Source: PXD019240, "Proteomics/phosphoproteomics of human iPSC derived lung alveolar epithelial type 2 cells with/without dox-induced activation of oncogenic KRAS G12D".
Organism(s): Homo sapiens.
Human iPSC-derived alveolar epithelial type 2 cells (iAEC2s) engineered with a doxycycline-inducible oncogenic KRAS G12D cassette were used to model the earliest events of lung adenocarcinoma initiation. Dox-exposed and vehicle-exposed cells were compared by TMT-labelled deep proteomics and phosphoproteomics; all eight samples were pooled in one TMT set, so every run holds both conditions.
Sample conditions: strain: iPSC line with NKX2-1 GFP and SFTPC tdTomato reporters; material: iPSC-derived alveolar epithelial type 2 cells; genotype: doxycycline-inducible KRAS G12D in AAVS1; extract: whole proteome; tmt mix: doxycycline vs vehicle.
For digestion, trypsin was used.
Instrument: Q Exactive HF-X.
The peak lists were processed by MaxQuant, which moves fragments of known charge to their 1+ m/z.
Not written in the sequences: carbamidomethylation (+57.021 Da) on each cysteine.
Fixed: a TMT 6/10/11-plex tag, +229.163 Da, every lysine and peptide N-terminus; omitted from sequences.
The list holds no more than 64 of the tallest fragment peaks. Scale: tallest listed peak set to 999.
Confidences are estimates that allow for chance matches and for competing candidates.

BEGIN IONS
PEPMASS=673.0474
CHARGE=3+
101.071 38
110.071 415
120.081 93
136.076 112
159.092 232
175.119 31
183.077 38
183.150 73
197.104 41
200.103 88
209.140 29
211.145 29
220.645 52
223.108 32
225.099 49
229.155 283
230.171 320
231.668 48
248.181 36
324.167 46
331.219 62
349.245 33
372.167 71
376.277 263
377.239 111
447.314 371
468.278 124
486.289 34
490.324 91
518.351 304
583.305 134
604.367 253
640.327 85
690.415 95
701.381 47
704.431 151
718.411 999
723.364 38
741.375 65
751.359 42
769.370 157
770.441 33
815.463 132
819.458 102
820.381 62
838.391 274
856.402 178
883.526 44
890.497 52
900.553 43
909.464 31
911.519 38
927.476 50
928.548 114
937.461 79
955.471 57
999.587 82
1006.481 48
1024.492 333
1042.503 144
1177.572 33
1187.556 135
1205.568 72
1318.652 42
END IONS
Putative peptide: FINNPLAQADWAAK
Confidence: firm, 99%
Modified residues: only the fixed ones
Formula: C88[13C]8H147N21[15N]2O24
Intensity explained: 53%
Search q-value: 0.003
From protein: Myosin-9 (MYH9, P35579)
Taxon: Homo sapiens
Peak annotations:
b4: 718.411
y2: 447.314
tag ion: 230.171
y3: 518.351
y1: 376.277
b3: 604.367
imm(W): 159.092
y4: 704.431
b5: 815.463
b6: 928.548
b1: 377.239
y5: 819.458
a4: 690.415
imm(F): 120.081
b2: 490.324
AQ internal: 200.103
b7: 999.587
PL-CO internal: 183.150
y6: 890.497
b4-NH3: 701.381
a6: 900.553
b6-NH3: 911.519
imm(Q): 101.071
a1: 349.245
PL internal: 211.145